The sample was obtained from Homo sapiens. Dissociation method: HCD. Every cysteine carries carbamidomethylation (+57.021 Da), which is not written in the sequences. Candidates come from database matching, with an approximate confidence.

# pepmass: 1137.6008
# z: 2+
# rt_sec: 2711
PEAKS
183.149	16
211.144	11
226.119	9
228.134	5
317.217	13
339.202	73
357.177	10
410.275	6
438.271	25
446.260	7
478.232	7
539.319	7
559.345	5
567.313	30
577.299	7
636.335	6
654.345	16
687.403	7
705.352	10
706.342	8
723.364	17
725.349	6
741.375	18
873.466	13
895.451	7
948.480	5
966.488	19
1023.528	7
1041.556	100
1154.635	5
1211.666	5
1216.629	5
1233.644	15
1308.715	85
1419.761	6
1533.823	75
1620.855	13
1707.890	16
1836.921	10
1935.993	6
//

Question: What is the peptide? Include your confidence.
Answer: PIQVESSPQPGLPAGEQLEGLK
Confidence: 0.99

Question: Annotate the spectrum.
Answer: 183.149 a2+, 211.144 b2+, 226.119 internal PQ, 228.134 internal QV, 317.217 y3+, 339.202 b3+, 357.177 internal QVE, 410.275 a4+, 438.271 b4+, 446.260 y4+, 539.319 a5+, 559.345 y5+, 567.313 b5+, 636.335 b6-H2O+, 654.345 b6+, 687.403 y6+, 723.364 b7-H2O+, 741.375 b7+, 873.466 y8+, 948.480 b9-H2O+, 966.488 b9+, 1041.556 y10+, 1154.635 y11+, 1211.666 y12+, 1216.629 b12-NH3+, 1233.644 b12+, 1308.715 y13+, 1533.823 y15+, 1620.855 y16+, 1707.890 y17+, 1836.921 y18+, 1935.993 y19+

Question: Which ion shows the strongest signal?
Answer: The ion at m/z 1041.556 is y10+, corresponding to the last 10 residues (PAGEQLEGLK), charge 1+.

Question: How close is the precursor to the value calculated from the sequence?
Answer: Referenced to the computed m/z of 1137.6024, the error is -1.4 ppm.

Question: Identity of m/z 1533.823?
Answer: The identity of the m/z 1533.823 peak is y15+: the last 15 residues (PQPGLPAGEQLEGLK), charge 1+.